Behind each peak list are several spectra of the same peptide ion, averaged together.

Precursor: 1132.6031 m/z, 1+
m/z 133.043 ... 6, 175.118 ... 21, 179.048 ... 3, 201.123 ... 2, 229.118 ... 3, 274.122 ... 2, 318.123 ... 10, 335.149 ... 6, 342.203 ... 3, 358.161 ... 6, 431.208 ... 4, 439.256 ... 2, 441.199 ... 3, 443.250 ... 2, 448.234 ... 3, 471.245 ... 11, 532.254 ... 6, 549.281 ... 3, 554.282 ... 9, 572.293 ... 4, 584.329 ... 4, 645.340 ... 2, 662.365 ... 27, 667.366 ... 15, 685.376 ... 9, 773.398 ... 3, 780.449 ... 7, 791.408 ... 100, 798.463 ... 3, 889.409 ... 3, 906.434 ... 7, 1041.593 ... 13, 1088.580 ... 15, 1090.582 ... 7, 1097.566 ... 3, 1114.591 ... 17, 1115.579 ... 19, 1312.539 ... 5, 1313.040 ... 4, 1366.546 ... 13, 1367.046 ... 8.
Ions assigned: 175.118 is y1 +R, 335.149 is y2 +C(+57.02), 448.234 is y3 +L, 549.281 is y4 +T, 662.365 is y5 +L, 791.408 is y6 +E, 906.434 is y7 +D, 342.203 is b3 +ILD, 471.245 is b4 +E, 584.329 is b5 +L, 685.376 is b6 +T, 798.463 is b7 +L, 532.254 is y4-NH3, 645.340 is y5-NH3, 773.398 is y6-H2O, 889.409 is y7-NH3, 667.366 is b6-H2O, 780.449 is b7-H2O, 443.250 is a4, 1114.591 is precursor-H2O, 1115.579 is precursor-NH3, 201.123 is internal LD-CO, 229.118 is internal LD, 274.122 is internal LC(+57.02), 358.161 is internal LDE, 133.043 is imm. C(cam)
Sequence: ILDELTLC(+57.02)R (confidence 0.99)
Modified residues: carbamidomethylation on C8
Monoisotopic mass: 1131.5958 Da
Matched intensity: 74%
Bond coverage: 7 of 8

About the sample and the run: The sample derives from Homo sapiens. For these spectra the fragmentation method was HCD.